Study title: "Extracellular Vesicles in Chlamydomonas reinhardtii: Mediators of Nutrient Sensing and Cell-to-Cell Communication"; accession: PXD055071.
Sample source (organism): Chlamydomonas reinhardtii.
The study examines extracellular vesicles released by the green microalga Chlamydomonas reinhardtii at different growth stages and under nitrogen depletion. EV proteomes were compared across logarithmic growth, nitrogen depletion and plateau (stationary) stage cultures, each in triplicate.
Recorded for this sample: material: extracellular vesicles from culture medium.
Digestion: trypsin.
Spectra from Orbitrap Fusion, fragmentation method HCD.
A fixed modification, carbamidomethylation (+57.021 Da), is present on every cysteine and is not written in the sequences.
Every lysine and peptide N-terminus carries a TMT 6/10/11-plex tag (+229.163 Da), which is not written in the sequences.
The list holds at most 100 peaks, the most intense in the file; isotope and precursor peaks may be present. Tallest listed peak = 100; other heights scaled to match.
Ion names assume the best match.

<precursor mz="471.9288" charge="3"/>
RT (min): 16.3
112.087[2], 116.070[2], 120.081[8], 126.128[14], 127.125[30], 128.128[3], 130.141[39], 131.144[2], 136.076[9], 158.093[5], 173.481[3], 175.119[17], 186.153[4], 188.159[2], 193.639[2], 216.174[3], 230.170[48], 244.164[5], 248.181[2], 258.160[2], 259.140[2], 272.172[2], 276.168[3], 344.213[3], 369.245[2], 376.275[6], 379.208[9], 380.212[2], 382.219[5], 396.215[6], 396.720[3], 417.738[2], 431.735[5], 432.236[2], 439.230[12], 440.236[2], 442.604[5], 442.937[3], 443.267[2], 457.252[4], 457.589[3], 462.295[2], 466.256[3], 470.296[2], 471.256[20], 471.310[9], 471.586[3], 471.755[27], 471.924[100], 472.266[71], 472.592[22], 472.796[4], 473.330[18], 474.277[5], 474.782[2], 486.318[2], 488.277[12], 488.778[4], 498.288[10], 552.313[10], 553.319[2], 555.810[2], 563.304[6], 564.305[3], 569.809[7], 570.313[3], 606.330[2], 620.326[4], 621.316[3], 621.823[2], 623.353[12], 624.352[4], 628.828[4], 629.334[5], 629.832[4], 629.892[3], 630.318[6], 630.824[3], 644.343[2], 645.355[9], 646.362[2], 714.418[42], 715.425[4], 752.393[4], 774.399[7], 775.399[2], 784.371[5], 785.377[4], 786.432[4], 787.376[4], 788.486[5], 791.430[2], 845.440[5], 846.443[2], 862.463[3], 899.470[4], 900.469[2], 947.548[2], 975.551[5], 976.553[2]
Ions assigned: 175.119 y1 +R | 276.168 y2 +T | 439.230 y3 +Y | 552.313 y4 +L | 623.353 y5 +A | 752.393 y6 +E | 899.470 y7 +F | 193.639 b1^2+ +R | 258.160 b2^2+ +E | 791.430 b4 +FE | 396.215 b4^2+ | 862.463 b5 +A | 431.735 b5^2+ | 975.551 b6 +L | 488.277 b6^2+ | 569.809 b7^2+ +Y | 620.326 b8^2+ +T | 158.093 y1-17 | 259.140 y2-17 | 606.330 y5-17 | 498.288 b2-17 | 645.355 b3-17 | 774.399 b4-17 | 845.440 b5-17 | 947.548 a6 | 466.256 parent-17^3+ | 112.087 imm(R-17) | 120.081 imm(F) | 136.076 imm(Y) | 230.170 cleaved tag | 126.128 reporter ion | 127.125 reporter ion | 128.128 reporter ion | 130.141 reporter ion | 131.144 reporter ion | 396.720 b4^2+ isotope | 432.236 b5^2+ isotope | 440.236 y3 isotope | 488.778 b6^2+ isotope | 553.319 y4 isotope | 570.313 b7^2+ isotope | 624.352 y5 isotope | 646.362 b3-17 isotope | 775.399 b4-17 isotope | 846.443 b5-17 isotope | 900.469 y7 isotope | 976.553 b6 isotope
Rank 1: REFEALYTR
Confidence: almost certain
Monoisotopic mass: 1412.7615 Da
Bond coverage: 8 of 8
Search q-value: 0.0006
Taxon: Chlamydomonas reinhardtii
Order not fixed by the main ion series: none